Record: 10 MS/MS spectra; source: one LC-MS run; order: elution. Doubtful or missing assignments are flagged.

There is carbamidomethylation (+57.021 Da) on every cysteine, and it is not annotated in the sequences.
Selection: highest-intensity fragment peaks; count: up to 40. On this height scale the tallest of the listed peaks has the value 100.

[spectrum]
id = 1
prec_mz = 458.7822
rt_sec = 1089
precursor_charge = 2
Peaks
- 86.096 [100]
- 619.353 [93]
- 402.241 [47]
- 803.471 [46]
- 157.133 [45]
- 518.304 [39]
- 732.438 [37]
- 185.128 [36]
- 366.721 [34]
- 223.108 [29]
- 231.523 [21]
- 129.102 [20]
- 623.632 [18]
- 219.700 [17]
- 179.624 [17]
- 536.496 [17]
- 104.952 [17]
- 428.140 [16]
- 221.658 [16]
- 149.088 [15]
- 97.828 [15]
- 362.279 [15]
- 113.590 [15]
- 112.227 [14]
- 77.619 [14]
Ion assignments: 86.096 is immonium L/I; 157.133 is a2; 185.128 is b2; 366.721 is y6^2; 402.241 is y7^2; 518.304 is y4; 619.353 is y5; 732.438 is y6; 803.471 is y7
Best hit: IAITKNTR (0.85); else other (0.15)
Mods: none
Elemental formula: C39H73N13O12
Error: -0.3 ppm
Bonds covered: 4 of 7
Measured neutral mass: 915.550 Da

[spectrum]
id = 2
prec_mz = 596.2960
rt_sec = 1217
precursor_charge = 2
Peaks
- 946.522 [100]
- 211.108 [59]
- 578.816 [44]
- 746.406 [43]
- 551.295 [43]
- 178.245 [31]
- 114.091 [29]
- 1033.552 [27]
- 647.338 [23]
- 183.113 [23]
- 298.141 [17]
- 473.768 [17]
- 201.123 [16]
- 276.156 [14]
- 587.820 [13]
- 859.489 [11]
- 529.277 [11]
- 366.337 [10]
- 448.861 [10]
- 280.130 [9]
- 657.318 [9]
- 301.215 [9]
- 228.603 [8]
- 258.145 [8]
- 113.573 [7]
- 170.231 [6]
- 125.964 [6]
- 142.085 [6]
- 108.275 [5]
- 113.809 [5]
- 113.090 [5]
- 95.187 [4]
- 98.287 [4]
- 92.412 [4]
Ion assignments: none made
Best hit: unassigned
Measured neutral mass: 1190.577 Da

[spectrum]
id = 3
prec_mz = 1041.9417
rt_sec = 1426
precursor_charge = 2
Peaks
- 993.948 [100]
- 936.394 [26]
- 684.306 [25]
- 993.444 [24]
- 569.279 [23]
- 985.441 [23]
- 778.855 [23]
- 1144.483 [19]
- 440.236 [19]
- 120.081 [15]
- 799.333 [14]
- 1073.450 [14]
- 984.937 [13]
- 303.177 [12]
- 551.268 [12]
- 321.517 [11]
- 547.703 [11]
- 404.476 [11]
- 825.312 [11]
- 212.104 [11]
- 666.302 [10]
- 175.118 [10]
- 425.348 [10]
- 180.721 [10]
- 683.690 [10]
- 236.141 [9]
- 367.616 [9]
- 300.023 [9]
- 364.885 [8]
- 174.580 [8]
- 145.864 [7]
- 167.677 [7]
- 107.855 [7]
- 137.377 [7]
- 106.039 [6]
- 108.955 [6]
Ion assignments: none made
Best hit: no reliable match
Measured neutral mass: 2081.869 Da

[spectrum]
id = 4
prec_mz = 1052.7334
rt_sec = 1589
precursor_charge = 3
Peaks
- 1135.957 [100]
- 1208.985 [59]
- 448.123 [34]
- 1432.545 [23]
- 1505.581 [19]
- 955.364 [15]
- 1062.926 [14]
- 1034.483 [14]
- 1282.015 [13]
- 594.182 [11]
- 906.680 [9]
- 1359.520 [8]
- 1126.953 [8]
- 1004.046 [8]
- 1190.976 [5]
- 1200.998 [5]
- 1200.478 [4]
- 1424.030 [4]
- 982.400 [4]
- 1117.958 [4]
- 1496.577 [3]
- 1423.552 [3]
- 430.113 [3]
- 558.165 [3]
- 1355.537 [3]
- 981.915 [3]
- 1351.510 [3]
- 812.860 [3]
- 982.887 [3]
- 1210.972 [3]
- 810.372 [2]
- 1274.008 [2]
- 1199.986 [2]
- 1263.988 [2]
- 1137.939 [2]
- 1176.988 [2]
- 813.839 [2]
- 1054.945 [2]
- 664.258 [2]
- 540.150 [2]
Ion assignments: none made
Best hit: unknown
Measured neutral mass: 3155.178 Da

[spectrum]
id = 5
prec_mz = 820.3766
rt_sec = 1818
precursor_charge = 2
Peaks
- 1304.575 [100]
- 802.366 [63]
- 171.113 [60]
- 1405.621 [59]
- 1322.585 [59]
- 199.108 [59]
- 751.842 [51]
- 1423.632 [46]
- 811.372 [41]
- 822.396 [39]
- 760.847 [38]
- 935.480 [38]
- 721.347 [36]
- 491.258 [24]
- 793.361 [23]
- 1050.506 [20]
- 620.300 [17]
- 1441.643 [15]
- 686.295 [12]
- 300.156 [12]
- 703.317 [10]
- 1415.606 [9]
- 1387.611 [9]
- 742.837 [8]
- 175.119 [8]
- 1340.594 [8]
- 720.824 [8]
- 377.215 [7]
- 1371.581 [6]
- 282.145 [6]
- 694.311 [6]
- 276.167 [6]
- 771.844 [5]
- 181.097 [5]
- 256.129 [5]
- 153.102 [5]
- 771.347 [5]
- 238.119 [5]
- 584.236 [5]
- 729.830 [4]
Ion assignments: none made
Best hit: no peptide assigned
Measured neutral mass: 1638.739 Da

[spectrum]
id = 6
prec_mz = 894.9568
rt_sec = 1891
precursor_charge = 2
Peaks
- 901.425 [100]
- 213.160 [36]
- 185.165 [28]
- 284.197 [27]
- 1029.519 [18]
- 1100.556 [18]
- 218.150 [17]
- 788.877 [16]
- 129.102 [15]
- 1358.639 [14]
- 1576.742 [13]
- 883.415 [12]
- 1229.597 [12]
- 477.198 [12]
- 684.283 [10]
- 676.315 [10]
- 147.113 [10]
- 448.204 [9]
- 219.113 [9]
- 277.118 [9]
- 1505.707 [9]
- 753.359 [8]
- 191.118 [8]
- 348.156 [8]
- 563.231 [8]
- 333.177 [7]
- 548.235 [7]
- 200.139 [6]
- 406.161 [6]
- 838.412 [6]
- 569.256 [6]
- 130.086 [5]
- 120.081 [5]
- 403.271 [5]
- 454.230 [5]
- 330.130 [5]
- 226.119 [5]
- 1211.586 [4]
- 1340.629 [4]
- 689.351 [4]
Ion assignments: 120.081 is immonium F; 129.102 is y1-18; 130.086 is y1-17; 147.113 is y1; 200.139 is y2-18; 218.150 is y2; 333.177 is y3; 448.204 is y4; 563.231 is y5; 676.315 is y6; 838.412 is y15^2
Best hit: IAAFEEAKPRLDDDAK (0.90)
Mods: none
Elemental formula: C78H125N21O27
Error: -3.5 ppm
Bonds covered: 7 of 15
Measured neutral mass: 1787.899 Da

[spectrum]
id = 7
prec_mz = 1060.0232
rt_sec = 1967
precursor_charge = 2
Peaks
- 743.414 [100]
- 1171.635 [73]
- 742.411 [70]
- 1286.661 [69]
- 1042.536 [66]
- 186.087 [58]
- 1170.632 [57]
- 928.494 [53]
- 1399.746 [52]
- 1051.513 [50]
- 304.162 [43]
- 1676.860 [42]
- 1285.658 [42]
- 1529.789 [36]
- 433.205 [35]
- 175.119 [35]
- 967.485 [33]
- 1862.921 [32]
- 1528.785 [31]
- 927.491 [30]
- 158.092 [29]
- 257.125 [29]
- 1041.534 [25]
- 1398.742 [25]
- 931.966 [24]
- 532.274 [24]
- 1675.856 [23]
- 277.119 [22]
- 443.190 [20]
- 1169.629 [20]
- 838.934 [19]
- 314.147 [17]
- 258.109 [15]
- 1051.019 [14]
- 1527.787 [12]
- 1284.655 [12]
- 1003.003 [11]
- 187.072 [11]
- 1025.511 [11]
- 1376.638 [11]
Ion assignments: none made
Best hit: unidentified
Measured neutral mass: 2118.032 Da
Some peaks fit a peptide that may have been co-isolated: NAAGEFELDKNGQPIVEER, charge 2, m/z 1058.52; its peaks: 175.119 is y1; 186.087 is b2; 257.125 is b3; 304.162 is y2; 314.147 is b4; 433.205 is y3; 443.190 is b5; 532.274 is y4; 742.411 is y6; 927.491 is y8; 1041.534 is y9; 1169.629 is y10; 1284.655 is y11

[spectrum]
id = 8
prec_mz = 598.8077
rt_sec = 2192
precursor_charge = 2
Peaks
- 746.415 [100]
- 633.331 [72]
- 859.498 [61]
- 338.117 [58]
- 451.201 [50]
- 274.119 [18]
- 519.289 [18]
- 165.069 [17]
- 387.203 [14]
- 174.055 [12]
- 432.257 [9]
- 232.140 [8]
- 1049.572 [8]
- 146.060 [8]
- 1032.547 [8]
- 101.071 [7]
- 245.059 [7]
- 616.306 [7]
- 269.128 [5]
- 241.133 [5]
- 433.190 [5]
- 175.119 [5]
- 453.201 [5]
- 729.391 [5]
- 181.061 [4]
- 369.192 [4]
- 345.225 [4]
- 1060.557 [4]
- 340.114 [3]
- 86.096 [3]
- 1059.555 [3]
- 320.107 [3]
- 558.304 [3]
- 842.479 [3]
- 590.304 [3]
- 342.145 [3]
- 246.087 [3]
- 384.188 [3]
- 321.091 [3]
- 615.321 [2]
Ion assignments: none made
Best hit: no peptide assigned
Measured neutral mass: 1195.601 Da

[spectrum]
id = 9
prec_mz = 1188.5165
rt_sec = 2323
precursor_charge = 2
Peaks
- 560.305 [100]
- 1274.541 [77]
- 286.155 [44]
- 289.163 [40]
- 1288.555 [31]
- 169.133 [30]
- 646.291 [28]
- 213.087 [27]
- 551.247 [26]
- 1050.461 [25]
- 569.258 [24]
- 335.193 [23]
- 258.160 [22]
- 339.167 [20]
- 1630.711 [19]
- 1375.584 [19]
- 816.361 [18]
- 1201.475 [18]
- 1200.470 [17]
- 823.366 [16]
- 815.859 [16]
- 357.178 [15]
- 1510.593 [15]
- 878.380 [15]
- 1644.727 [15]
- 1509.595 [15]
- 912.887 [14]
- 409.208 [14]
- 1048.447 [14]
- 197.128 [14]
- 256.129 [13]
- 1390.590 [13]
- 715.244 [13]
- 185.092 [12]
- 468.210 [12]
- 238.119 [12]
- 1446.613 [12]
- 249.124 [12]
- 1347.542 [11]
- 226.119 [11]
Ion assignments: none made
Best hit: no confident match
Measured neutral mass: 2375.018 Da

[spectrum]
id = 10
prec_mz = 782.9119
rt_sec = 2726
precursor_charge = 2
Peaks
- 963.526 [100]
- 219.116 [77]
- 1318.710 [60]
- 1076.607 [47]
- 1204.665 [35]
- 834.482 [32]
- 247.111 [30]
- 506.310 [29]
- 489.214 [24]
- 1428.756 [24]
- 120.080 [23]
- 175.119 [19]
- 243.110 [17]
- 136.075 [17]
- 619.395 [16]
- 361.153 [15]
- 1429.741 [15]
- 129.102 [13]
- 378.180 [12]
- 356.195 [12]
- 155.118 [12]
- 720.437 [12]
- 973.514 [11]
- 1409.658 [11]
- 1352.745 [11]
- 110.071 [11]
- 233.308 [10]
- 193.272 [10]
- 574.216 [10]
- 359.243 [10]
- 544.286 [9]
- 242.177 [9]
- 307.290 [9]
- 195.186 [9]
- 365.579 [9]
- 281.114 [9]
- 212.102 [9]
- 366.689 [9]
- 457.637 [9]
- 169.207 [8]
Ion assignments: none made
Best hit: unassigned
Measured neutral mass: 1563.809 Da

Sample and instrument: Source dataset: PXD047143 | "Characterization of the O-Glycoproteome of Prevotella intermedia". Sample origin: Prevotella intermedia ATCC 25611 = DSM 20706. Sample conditions: strain: ATCC 25611. Protease for the digest: trypsin. The peptides were measured on Orbitrap Fusion Lumos.